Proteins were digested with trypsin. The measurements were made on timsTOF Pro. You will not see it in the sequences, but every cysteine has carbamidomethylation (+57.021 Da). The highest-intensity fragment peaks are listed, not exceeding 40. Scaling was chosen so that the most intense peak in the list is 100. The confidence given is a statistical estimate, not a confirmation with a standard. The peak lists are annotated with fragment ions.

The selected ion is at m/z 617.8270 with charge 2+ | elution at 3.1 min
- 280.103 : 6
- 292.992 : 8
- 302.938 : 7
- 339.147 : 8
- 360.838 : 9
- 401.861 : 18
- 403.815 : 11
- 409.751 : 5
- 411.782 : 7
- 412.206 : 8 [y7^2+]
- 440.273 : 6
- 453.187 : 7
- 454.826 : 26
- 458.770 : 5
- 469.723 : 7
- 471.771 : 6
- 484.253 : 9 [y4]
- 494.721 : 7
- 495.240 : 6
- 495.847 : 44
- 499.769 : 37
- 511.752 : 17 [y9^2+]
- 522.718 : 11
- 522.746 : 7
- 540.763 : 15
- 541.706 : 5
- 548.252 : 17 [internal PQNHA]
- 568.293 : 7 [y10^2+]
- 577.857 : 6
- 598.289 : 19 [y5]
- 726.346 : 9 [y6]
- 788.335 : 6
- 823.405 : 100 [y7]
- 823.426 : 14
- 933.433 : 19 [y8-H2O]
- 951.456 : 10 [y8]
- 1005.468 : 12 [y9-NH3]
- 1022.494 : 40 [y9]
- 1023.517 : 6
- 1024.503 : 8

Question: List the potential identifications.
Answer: VIAQPQNHAEK, 0.99

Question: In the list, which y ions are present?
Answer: y4, y5, y6, y7, y8, y9 and y10.

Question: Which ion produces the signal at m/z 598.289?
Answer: Peak at m/z 598.289, assigned y5: the last 5 residues (NHAEK), charge 1+.